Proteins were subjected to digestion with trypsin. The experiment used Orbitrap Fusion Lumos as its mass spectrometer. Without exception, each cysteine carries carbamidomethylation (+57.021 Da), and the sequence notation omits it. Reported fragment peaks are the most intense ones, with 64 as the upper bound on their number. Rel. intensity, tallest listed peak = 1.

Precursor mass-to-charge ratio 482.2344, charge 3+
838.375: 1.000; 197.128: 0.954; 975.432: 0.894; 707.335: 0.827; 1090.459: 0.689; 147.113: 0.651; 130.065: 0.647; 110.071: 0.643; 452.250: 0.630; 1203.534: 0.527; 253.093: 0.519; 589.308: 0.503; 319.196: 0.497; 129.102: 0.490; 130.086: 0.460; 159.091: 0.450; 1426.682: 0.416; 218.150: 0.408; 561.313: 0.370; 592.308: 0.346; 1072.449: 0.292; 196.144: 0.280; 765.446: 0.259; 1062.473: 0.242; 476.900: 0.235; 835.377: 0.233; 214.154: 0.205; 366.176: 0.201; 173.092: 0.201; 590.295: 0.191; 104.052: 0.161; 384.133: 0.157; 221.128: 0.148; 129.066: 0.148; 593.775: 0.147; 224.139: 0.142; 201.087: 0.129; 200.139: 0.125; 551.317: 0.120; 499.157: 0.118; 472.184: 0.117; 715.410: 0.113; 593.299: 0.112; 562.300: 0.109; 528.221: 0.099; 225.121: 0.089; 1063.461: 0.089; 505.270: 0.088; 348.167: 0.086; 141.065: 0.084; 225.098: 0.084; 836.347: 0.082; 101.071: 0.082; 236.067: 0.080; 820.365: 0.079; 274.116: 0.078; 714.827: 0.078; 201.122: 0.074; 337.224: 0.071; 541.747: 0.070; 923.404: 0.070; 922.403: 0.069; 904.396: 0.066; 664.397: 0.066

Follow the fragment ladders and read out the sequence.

From precursor m/z 482.2344 and charge 3+, the neutral mass comes to 1443.681 Da.

y series from the C-terminal end, starting value H2O + H+ (19.018):
y1 147.113: +128.095 = K
y2 218.150: +71.037 = A
y3 319.196: +101.046 = T
y5 592.308: +273.112 = possibly C(+57.02) + L/I, or S + W (order not shown)
y6 707.335: +115.027 = D
y7 838.375: +131.040 = M
y8 975.432: +137.057 = H
y9 1090.459: +115.027 = D
y10 1203.534: +113.075 = L/I
Final y -> MH+: 241.15 = possibly L/I + Q (order not shown)

Partial sequence: [241.15]LDHMD[273.112]TAK. Any L could be I.

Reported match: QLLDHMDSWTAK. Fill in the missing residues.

- QL: calculated 241.143, observed 241.15
- SW: calculated 273.111, observed 273.112
Total: 1443.682 Da calculated, 1443.681 Da from the precursor.

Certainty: 99%
Fragment ions:
838.38 y7
975.43 y8
707.34 y6
1090.46 y9
147.11 y1
110.07 immonium H
452.25 b4-H2O
1203.53 y10
253.09 DH internal
589.31 b5-H2O
319.20 y3
129.10 y1-H2O
130.09 y1-NH3
159.09 immonium W
218.15 y2
592.31 y5
1072.45 y9-H2O
835.38 b7-H2O
214.15 a2
366.18 LDH internal
173.09 TA internal
590.30 b5-NH3
104.05 immonium M
384.13 DHM internal
224.14 b2-H2O
200.14 y2-H2O
499.16 DHMD internal
225.12 b2-NH3
225.10 DH-CO internal
101.07 a1
820.37 y7-H2O
274.12 SW internal
201.12 y2-NH3
337.22 b3-H2O
923.40 b8-H2O isotope
922.40 b8-H2O